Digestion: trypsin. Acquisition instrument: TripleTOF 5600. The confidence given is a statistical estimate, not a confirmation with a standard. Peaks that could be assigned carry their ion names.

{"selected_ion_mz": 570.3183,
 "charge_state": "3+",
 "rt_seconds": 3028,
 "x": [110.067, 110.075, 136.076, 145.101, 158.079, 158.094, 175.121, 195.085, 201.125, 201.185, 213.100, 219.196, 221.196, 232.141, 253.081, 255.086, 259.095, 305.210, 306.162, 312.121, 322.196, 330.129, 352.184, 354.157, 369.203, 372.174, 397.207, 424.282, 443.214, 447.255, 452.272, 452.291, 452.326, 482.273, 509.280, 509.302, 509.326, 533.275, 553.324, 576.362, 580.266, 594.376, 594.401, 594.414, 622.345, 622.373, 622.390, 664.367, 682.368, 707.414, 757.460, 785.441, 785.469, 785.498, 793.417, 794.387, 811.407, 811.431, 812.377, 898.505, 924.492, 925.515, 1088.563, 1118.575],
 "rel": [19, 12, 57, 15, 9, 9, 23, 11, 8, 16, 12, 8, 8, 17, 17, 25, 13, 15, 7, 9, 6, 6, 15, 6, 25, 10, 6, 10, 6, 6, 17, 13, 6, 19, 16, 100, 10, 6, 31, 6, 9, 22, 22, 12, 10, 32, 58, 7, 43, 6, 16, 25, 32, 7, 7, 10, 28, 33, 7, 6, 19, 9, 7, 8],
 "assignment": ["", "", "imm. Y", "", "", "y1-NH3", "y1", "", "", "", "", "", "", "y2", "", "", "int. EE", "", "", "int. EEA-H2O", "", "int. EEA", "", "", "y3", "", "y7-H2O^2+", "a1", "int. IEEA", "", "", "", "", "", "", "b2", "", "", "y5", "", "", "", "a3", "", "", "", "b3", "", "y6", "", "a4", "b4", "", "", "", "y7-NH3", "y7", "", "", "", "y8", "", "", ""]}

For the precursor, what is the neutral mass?
1707.933 Da. Working: subtract the proton mass 1.00728 from the m/z, then multiply by 3.

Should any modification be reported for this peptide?
Yes, the peptide has an iTRAQ 8-plex tag on the N-terminus.

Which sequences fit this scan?
[+304.2054]-FGLYIEEALHGR
Conf.: 0.99

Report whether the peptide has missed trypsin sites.
Missed sites: 0.

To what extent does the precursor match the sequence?
Error in ppm: +4.7 (calculated m/z 570.3156).

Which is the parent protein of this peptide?
glucuronosyltransferase (UGT3A2, A0ABI7Y1P7), residues 91 to 102.

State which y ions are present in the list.
y1, y2, y3, y5, y6, y7 and y8.